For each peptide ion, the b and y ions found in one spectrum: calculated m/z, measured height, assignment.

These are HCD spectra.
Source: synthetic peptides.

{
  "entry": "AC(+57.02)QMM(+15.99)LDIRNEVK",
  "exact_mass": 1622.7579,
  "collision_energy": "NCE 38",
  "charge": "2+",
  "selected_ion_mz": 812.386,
  "data": [[758.45, 1.000, "y6"], [232.08, 0.578, "b2"], [360.13, 0.309, "b3"], [147.11, 0.267, "y1"], [986.56, 0.264, "y8"], [873.48, 0.261, "y7"], [645.37, 0.220, "y5"], [246.18, 0.213, "y2"], [491.17, 0.088, "b4"], [1264.64, 0.086, "y10"], [1133.60, 0.061, "y9"], [489.27, 0.041, "y4"]]
}

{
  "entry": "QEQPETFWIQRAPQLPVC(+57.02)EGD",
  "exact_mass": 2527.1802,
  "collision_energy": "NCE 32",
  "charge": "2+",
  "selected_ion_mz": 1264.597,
  "data": [[676.26, 1.000, "y6"], [480.14, 0.360, "y4"], [386.17, 0.215, "b3"], [789.34, 0.212, "y7"], [1014.46, 0.186, "y9"], [258.11, 0.162, "b2"], [1241.59, 0.124, "y11"], [1369.65, 0.089, "y12"], [1443.70, 0.065, "b11"], [1514.74, 0.053, "b12"], [1482.74, 0.052, "y13"], [1668.82, 0.025, "y14"], [1085.49, 0.023, "y10"], [860.38, 0.023, "b7"], [713.31, 0.023, "b6"], [579.21, 0.022, "y5"], [1072.02, 0.020, "y18^2+"], [612.26, 0.017, "b5"]]
}

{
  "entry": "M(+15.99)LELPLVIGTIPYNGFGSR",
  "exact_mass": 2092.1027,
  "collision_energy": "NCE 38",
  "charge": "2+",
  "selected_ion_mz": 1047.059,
  "data": [[261.13, 1.000, "b2"], [897.42, 0.729, "y8"], [1168.57, 0.689, "y11"], [1281.66, 0.612, "y12"], [1590.86, 0.513, "y15"], [390.17, 0.203, "b3"], [1380.73, 0.162, "y13"], [503.25, 0.154, "b4"], [1111.55, 0.122, "y10"], [1010.51, 0.122, "y9"], [523.26, 0.116, "y5"], [637.31, 0.105, "y6"], [800.37, 0.095, "y7"], [175.12, 0.088, "y1"], [319.17, 0.086, "y3"]]
}

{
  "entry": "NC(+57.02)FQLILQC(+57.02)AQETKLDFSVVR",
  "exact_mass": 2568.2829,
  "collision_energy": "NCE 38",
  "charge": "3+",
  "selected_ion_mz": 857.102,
  "data": [[275.08, 1.000, "b2"], [607.36, 0.951, "y5"], [175.12, 0.760, "y1"], [1064.61, 0.505, "y9"], [422.15, 0.439, "b3"], [722.38, 0.412, "y6"], [835.47, 0.395, "y7"], [1193.65, 0.345, "y10"], [897.46, 0.299, "y15^2+"], [1321.71, 0.280, "y11"], [963.56, 0.181, "y8"], [1552.78, 0.125, "y13"], [776.89, 0.124, "y13^2+"], [550.21, 0.119, "b4"], [1680.84, 0.093, "y14"]]
}